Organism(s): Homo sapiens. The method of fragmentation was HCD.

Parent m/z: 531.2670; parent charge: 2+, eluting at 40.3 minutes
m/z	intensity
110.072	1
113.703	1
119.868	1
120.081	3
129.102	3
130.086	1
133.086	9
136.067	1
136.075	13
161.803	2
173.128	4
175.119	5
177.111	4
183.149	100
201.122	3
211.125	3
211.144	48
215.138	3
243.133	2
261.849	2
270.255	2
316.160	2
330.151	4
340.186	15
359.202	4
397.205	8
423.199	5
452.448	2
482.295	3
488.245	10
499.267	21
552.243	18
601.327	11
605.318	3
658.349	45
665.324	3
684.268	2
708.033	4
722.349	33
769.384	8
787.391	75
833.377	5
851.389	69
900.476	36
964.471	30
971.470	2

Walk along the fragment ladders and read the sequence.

Precursor m/z 531.2670, charge 2+, neutral mass 1060.519 Da.

y series (read from the C-terminus; start 19.018, water plus a proton):
y1 175.119: +156.101 = R
y3 423.199: +248.080 = tentatively M(+15.99) + T, order unknown
y4 552.243: +129.044 = E
y5 665.324: +113.081 = L/I
y6 722.349: +57.025 = G
y7 851.389: +129.040 = E
y8 964.471: +113.082 = L/I
From the final y ion to the full peptide (MH+): 97.06 = P

Start at 1.007 (a proton) and follow the b series from the N-terminus:
b2 211.144: +210.137 = tentatively L/I + P, order unknown
b3 340.186: +129.042 = E
b4 397.205: +57.019 = G

Partial sequence: PLEGLE<gap 248.080>R. I and L are not distinguished.

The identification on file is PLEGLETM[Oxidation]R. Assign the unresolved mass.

The gap of 248.080 is TM[Oxidation], calculated 248.083.
Calculated mass 1060.522 Da; observed 1060.519 Da.

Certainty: confident, 99%
Assignments:
175.119	y1
183.149	a2
211.144	b2
215.138	internal LE-28
243.133	internal LE
340.186	b3
359.202	y3-64
397.205	b4
423.199	y3
488.245	y4-64
499.267	parent-64^2
552.243	y4
601.327	y5-64
658.349	y6-64
665.324	y5
722.349	y6
787.391	y7-64
833.377	y7-18
851.389	y7
900.476	y8-64
964.471	y8